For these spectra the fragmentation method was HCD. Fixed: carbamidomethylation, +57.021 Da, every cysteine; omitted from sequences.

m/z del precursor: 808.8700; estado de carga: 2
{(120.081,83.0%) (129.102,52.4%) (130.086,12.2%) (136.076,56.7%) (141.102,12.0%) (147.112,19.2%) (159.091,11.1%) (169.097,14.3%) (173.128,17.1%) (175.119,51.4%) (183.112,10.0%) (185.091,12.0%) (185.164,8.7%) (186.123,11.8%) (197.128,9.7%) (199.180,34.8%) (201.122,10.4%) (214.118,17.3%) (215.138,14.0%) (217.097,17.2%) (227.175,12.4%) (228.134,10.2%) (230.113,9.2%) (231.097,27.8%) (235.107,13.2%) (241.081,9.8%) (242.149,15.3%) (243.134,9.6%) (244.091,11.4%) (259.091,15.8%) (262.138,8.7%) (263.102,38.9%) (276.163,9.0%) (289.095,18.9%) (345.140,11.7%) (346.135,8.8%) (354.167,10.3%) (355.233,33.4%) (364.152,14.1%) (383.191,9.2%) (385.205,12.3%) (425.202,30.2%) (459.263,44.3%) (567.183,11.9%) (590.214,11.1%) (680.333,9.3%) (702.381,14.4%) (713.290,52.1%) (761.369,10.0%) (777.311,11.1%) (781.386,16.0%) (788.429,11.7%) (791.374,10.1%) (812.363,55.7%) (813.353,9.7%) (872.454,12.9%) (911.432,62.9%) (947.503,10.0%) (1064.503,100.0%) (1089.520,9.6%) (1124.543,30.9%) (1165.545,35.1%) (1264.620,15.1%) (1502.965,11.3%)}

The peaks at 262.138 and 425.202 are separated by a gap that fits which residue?
Observed 163.064, residue mass 163.063, matched to tyrosine (Y).

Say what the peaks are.
120.081 imm. F; 911.432 y7; 136.076 imm. Y; 812.363 y6; 129.102 y1-H2O; 713.290 y5; 263.102 b2; 1124.543 y9; 425.202 y3; 147.112 y1; 364.152 b3; 235.107 a2; 130.086 y1-NH3; 567.183 int CQYD; 345.140 int TEN; 590.214 b5-NH3; 346.135 b3-H2O; 262.138 y2

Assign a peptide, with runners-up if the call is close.
1. FDTENVVVCQYDK: 99%

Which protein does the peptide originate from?
Transcription initiation factor IIA subunit 1 (GTF2A1, P52655), residues 329 to 341.

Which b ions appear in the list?
b2 and b3.

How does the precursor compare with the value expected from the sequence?
The calculated value is m/z 808.8667, and the resulting error is +4.1 ppm.